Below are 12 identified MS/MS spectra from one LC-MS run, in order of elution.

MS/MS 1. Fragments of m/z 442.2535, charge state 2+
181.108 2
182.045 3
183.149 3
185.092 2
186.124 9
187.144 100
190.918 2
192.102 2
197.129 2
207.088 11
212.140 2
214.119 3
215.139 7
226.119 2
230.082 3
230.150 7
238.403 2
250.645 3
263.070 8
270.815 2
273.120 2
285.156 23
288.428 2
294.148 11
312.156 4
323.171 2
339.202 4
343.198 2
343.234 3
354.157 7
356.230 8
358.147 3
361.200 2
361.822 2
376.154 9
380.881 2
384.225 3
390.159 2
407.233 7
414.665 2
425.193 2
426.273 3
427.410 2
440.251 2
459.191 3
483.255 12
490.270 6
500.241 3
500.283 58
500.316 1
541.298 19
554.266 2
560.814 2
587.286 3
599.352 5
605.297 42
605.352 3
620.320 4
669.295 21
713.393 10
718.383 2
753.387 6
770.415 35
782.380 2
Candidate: IGNVPLDR 0.99
Fragment assignments: 250.645 y4++, 273.120 y2-NH3, 285.156 b3, 356.230 a4, 384.225 b4, 483.255 y4-NH3, 500.283 y4, 599.352 y5, 713.393 y6, 753.387 y7-NH3, 770.415 y7
Probable co-eluting peptide: TIDM(+15.99)LM(+15.99)K/2 at m/z 442.22, with 215.139 b2, 294.148 y2, 407.233 y3, 554.266 y4, 669.295 y5, 782.380 y6

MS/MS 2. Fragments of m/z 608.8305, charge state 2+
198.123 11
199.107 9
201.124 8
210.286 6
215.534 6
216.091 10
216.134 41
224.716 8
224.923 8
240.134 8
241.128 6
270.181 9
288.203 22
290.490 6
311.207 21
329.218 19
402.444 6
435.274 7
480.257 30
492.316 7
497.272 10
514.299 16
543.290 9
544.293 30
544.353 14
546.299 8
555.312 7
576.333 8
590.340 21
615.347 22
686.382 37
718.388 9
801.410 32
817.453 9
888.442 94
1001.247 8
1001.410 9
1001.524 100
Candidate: SKLSDATPELR 0.99
Fragment assignments: 198.123 b2-H2O, 199.107 b2-NH3, 201.124 internal LS, 216.134 b2, 288.203 y2, 311.207 b3-H2O, 329.218 b3, 497.272 y4-NH3, 514.299 y4, 615.347 y5, 686.382 y6, 801.410 y7, 888.442 y8, 1001.524 y9

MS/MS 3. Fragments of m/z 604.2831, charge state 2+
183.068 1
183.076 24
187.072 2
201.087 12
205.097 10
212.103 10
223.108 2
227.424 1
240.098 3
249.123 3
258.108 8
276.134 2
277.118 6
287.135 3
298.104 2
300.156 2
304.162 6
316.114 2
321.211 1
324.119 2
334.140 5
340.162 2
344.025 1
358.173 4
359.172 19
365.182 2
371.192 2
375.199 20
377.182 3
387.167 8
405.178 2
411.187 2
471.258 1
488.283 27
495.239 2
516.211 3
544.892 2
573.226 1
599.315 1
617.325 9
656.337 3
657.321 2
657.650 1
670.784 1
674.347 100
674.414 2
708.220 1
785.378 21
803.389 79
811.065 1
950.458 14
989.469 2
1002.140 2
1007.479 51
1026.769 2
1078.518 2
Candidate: EAGFEGEIAER 0.99
Fragment assignments: 183.076 b2-H2O, 187.072 internal EG, 201.087 b2, 205.097 internal GF, 240.098 b3-H2O, 249.123 internal FE-CO, 258.108 b3, 276.134 internal AGF, 277.118 internal FE, 287.135 y2-NH3, 298.104 internal EGE-H2O, 300.156 internal GEI, 304.162 y2, 316.114 internal EGE, 334.140 internal GFE, 358.173 y3-NH3, 371.192 internal GEIA, 375.199 y3, 377.182 a4, 387.167 b4-H2O, 405.178 b4, 471.258 y4-NH3, 488.283 y4, 495.239 y9-H2O++, 516.211 b5-H2O, 573.226 b6-H2O, 599.315 y5-H2O, 617.325 y5, 656.337 y6-H2O, 657.321 y6-NH3, 674.347 y6, 785.378 y7-H2O, 803.389 y7, 950.458 y8, 989.469 y9-H2O, 1007.479 y9, 1078.518 y10

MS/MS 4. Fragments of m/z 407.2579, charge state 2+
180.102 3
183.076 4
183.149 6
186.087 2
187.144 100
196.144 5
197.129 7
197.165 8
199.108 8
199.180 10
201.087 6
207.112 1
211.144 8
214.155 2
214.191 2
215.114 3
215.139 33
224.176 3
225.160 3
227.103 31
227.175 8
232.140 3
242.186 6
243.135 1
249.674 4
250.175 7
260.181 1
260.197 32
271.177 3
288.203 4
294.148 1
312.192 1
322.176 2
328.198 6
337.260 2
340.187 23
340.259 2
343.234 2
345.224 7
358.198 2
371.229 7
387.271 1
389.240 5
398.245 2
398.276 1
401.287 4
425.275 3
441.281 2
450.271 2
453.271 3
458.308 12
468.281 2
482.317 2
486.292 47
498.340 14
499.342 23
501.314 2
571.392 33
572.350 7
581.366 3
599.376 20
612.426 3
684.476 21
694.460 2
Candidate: TLIPELK 0.99
Fragment assignments: 183.149 internal IP-CO, 187.144 a2, 197.129 b2-H2O, 199.108 internal PE-CO, 199.180 internal LI-CO, 211.144 internal IP, 215.139 b2, 227.103 internal PE, 227.175 internal LI, 243.135 internal EL, 260.197 y2, 322.176 internal IPE-H2O, 340.187 internal IPE, 371.229 y3-H2O, 389.240 y3, 425.275 b4, 453.271 internal LIPE, 468.281 y4-H2O, 486.292 y4, 581.366 y5-H2O, 599.376 y5
Probable co-eluting peptide: KLLILGR/2 at m/z 406.79, with 232.140 y2, 242.186 b2, 345.224 y3, 458.308 y4, 571.392 y5, 684.476 y6

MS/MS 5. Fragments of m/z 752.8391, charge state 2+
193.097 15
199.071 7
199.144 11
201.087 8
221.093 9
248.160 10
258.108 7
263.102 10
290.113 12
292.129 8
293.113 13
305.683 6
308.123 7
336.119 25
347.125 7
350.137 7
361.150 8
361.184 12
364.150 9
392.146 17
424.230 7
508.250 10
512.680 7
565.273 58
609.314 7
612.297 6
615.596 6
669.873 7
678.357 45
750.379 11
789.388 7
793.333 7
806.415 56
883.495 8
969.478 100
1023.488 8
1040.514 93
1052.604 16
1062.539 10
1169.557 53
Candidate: DGYEAYQLGFGER 0.99
Fragment assignments: 193.097 internal GY-CO, 201.087 internal EA, 221.093 internal GY, 292.129 internal YQ, 293.113 internal YE, 308.123 a3, 336.119 b3, 350.137 internal GYE, 361.184 y3, 364.150 internal YEA, 508.250 y4, 565.273 y5, 678.357 y6, 789.388 y7-NH3, 806.415 y7, 969.478 y8, 1023.488 y9-NH3, 1040.514 y9, 1169.557 y10

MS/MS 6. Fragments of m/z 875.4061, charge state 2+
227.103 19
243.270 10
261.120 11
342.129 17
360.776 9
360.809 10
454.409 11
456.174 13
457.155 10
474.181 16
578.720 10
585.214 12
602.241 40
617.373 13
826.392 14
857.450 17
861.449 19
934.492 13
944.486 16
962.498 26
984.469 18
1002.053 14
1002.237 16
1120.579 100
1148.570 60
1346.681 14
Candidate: LREFVSETWPEDNQ 0.90
Fragment assignments: 261.120 y2, 342.129 internal PED, 456.174 internal PEDN, 585.214 y5-NH3, 602.241 y5, 861.449 b7, 944.486 b8-H2O, 962.498 b8, 1120.579 a9, 1148.570 b9

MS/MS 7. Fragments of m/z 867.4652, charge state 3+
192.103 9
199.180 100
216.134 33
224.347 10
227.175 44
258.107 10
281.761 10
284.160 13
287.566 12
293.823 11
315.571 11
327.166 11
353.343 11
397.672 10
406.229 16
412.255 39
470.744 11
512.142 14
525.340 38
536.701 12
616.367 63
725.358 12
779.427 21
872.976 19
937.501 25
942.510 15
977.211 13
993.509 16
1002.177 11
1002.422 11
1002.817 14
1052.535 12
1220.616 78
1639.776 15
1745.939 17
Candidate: IIAGEGDSIPVSKLPADGTYPLGTTK 0.90
Fragment assignments: 199.180 a2, 216.134 internal SK, 227.175 b2, 258.107 internal AGE, 284.160 internal PVS, 406.229 y4, 412.255 internal PVSK, 525.340 internal PVSKL, 616.367 y6, 779.427 y7, 872.976 y17++, 937.501 y9, 1052.535 y10, 1220.616 y12

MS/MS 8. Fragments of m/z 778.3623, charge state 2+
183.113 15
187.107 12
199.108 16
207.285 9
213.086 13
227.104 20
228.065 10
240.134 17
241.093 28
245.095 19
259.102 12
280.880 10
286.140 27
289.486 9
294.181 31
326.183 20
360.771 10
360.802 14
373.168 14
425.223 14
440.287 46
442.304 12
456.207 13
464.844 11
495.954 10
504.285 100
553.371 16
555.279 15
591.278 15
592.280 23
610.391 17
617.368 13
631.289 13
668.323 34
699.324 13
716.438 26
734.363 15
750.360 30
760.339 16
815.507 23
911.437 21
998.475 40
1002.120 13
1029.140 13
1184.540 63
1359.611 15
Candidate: GGGSLGESGSVGWMFK 0.90
Fragment assignments: 241.093 b4-H2O, 259.102 b4, 294.181 y2, 425.223 y3, 668.323 y5, 750.360 y6-NH3, 911.437 y8, 998.475 y9, 1184.540 y11
Probable co-eluting peptide: LGDPETQVVLPM(+15.99)LK/2 at m/z 778.42, with 286.140 b3, 504.285 y4, 617.368 y5, 716.438 y6, 815.507 y7

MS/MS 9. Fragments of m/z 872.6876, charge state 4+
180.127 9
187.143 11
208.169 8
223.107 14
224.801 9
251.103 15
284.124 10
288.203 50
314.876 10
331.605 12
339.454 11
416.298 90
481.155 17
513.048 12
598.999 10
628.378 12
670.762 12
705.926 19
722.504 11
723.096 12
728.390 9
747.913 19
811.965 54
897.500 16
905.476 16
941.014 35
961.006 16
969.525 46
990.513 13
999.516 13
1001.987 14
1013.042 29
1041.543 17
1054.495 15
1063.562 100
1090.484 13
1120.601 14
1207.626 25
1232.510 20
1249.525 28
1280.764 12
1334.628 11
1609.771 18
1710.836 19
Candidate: YSDDPASATNGGLITSGSGNPDLEVATLRPDLRK 0.90
Fragment assignments: 223.107 a2, 251.103 b2, 284.124 internal DPA, 416.298 y3, 481.155 b4, 628.378 y5, 705.926 y12++, 811.965 y14++, 897.500 y16++, 941.014 y17++, 961.006 y18-NH3++, 969.525 y18++, 1013.042 y19++, 1041.543 y31+++, 1063.562 y20++, 1232.510 b13-NH3, 1249.525 b13

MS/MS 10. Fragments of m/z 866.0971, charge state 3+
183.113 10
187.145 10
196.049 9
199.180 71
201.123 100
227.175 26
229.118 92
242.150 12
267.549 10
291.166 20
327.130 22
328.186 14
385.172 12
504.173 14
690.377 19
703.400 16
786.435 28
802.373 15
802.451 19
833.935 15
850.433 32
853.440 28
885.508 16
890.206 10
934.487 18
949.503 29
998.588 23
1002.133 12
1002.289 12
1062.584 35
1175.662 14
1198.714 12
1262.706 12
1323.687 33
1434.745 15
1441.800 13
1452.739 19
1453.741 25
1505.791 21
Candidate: DLVWDSDVTIEGATLQYGKDVSGK 0.90
Fragment assignments: 201.123 a2, 229.118 b2, 291.166 y3, 328.186 b3, 504.173 internal WDSD, 690.377 y7, 833.935 y16++, 853.440 y8, 1323.687 y13, 1452.739 y14, 1453.741 y14 13C
Probable co-eluting peptide: LIAGDSLLVM(+15.99)NSLLEK/2 at m/z 866.48, with 227.175 b2, 703.400 y6, 850.433 y7, 949.503 y8, 1062.584 y9, 1175.662 y10, 1262.706 y11, 1434.745 y13, 1505.791 y14

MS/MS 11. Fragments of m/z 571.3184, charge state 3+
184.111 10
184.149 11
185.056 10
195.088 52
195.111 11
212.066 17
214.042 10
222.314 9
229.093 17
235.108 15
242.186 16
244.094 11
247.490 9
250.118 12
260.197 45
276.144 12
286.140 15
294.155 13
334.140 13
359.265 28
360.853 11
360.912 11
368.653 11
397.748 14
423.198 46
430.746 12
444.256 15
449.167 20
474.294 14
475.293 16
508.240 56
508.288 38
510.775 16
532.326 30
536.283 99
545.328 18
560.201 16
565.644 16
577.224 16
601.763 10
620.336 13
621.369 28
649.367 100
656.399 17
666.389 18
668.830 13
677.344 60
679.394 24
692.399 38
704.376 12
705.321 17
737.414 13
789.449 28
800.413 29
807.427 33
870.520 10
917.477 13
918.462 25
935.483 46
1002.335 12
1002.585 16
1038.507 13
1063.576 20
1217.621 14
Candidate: HGVELLKQDFADVLK 0.99
Fragment assignments: 195.088 b2, 242.186 y2-H2O, 244.094 internal QD, 260.197 y2, 276.144 b3-H2O, 286.140 internal GVE, 294.155 b3, 334.140 internal DFA, 359.265 y3, 423.198 b4, 444.256 b8-H2O++, 449.167 internal DFAD, 474.294 y4, 508.288 a5, 510.775 b9++, 536.283 b5, 545.328 y5, 565.644 precursor-NH3+++, 621.369 a6, 649.367 b6, 668.830 b12-NH3++, 677.344 b12++, 692.399 y6, 807.427 y7, 917.477 y8-H2O, 918.462 y8-NH3, 935.483 y8, 1063.576 y9

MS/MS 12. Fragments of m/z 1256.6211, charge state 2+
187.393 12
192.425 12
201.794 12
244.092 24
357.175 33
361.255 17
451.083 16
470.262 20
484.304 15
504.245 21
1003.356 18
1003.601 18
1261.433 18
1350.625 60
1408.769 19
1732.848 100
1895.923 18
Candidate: GADILFYPTAIGWATSETSQEVR 0.90
Fragment assignments: 244.092 b3, 357.175 b4, 470.262 b5, 1350.625 y12, 1732.848 y16, 1895.923 y17

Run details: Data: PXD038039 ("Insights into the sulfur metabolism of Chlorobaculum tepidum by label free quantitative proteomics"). The sample is from Chlorobaculum tepidum TLS. Experimental condition: material: whole cell lysate; time: 40 hours post incubation. The digest was prepared with trypsin. Fragmentation type: HCD.